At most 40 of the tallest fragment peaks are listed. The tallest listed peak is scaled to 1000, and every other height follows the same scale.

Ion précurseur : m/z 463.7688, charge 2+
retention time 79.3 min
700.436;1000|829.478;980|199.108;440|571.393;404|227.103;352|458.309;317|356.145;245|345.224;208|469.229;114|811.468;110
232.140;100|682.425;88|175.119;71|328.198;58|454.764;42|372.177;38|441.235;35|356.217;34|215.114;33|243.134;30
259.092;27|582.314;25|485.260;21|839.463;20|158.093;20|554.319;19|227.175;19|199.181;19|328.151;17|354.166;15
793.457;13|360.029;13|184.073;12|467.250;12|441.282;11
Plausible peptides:
  PEELIIGR | secure, 99%
Modifications: none | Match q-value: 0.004 | Protein: All-trans-retinol dehydrogenase [NAD(+)] ADH4 (ADH4, P08319) | Protein's organism: Homo sapiens | Observed mass: 925.523 Da | Residues whose order the peaks leave open: none
Ion assignments:
m/z 158.09: y1-NH3
m/z 175.12: y1
m/z 199.11: a2
m/z 199.18: int LI-CO
m/z 215.11: y2-NH3
m/z 227.10: b2
m/z 227.18: int LI
m/z 232.14: y2
m/z 243.13: int EL
m/z 259.09: int EE
m/z 328.15: a3
m/z 328.20: y3-NH3
m/z 345.22: y3
m/z 354.17: int EEL-H2O
m/z 356.15: b3
m/z 356.22: int ELI
m/z 372.18: int EEL
m/z 441.24: a4
m/z 441.28: y4-NH3
m/z 454.76: prec-H2O 2+
m/z 458.31: y4
m/z 469.23: b4
m/z 485.26: int EELI
m/z 554.32: a5
m/z 571.39: y5
m/z 582.31: b5
m/z 682.43: y6-H2O
m/z 700.44: y6
m/z 811.47: y7-H2O
m/z 829.48: y7

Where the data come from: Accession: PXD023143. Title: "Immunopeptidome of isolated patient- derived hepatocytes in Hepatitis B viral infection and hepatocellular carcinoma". The sample under study is from Homo sapiens. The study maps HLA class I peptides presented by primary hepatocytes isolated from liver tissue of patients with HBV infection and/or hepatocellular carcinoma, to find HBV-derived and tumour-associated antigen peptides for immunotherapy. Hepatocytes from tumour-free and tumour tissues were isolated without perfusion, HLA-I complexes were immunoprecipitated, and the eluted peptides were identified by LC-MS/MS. Sample details: extract: HLA-I bound peptides (immunoprecipitation). Data were acquired on peptides that had not been treated with a protease. Precursors were fragmented using HCD; instrument: Orbitrap Fusion Lumos.